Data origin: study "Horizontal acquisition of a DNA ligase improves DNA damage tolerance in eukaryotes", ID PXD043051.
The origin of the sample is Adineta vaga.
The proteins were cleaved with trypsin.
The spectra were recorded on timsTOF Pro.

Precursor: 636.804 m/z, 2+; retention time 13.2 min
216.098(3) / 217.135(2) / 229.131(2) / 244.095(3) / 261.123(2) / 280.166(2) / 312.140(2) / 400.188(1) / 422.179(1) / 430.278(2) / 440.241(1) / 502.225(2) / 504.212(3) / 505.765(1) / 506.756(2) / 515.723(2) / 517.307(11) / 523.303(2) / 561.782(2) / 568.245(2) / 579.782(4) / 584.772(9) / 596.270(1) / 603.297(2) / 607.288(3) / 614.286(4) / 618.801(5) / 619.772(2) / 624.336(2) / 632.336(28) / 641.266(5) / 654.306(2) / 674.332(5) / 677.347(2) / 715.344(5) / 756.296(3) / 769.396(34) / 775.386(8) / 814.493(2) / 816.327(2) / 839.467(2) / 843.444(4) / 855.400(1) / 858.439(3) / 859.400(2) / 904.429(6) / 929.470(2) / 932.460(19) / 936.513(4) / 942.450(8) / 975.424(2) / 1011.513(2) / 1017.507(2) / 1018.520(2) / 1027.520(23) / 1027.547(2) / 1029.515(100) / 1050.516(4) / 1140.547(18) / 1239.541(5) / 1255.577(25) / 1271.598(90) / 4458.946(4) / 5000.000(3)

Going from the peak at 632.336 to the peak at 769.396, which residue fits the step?
Gap of 137.060 observed, consistent with residue mass 137.059 for histidine (H).

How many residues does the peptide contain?
11 residues.

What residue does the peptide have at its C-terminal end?
R, that is, arginine.

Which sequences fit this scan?
NEPYHDSALAR (prob. 99%)

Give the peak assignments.
* 430.28 = y4+
* 517.31 = y5+
* 632.34 = y6+
* 769.40 = y7+
* 932.46 = y8+
* 1029.52 = y9+
* 579.78 = y10++
* 244.10 = b2+
* 504.21 = b4+
* 641.27 = b5+
* 756.30 = b6+
* 229.13 = y2-NH3+
* 1011.51 = y9-H2O+
* 1140.55 = y10-H2O+
* 216.10 = a2+
* 261.12 = int. PY

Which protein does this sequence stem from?
Phosphatidylinositol 3-kinase (EDS130_LOCUS16911, A0A813PN55, Adineta ricciae), residues 647 to 657; the same sequence is also encoded elsewhere (other genes: 11).